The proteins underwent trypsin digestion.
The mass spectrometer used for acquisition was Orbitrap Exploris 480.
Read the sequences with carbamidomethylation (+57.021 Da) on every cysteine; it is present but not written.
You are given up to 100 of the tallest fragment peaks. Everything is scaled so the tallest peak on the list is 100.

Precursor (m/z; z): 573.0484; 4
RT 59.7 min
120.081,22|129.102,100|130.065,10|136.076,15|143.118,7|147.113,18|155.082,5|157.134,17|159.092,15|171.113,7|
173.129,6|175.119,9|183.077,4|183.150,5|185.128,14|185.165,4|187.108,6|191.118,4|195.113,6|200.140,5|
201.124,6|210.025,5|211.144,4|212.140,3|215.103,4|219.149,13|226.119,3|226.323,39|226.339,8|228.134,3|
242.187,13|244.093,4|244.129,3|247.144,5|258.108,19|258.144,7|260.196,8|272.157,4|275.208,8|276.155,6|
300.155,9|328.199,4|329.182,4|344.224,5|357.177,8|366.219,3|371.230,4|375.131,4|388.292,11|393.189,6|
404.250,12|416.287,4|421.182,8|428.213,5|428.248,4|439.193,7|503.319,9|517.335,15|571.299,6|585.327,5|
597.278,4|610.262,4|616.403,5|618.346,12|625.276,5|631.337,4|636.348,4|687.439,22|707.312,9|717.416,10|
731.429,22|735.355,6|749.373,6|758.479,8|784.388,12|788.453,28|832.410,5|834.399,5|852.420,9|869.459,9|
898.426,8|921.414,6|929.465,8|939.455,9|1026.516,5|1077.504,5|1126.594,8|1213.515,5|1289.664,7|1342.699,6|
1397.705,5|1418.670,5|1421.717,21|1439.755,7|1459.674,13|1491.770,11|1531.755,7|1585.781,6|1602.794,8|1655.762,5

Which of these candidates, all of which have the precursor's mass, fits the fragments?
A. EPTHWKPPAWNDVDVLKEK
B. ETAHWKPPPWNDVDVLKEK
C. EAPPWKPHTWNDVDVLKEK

ETAHWKPPPWNDVDVLKEK, candidate B. b and y ions matched to peaks: 8 for A, 12 for B and 8 for C.

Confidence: near certain
Assignments:
mz,ion
129.102,y1-H2O
147.113,y1
159.092,immonium W
258.144,y2-H2O
276.155,y2
366.219,y6^2
371.230,internal LKE
404.250,y3
421.182,b4-H2O
439.193,b4
517.335,y4
597.278,a5
610.262,internal PPWND
616.403,y5
625.276,b5
707.312,internal PPPWND
731.429,y6
735.355,b6-H2O
832.410,b7-H2O
929.465,b8-H2O
1026.516,b9-H2O
1342.699,y11
1439.755,y12
1459.674,b12
1655.762,b14-H2O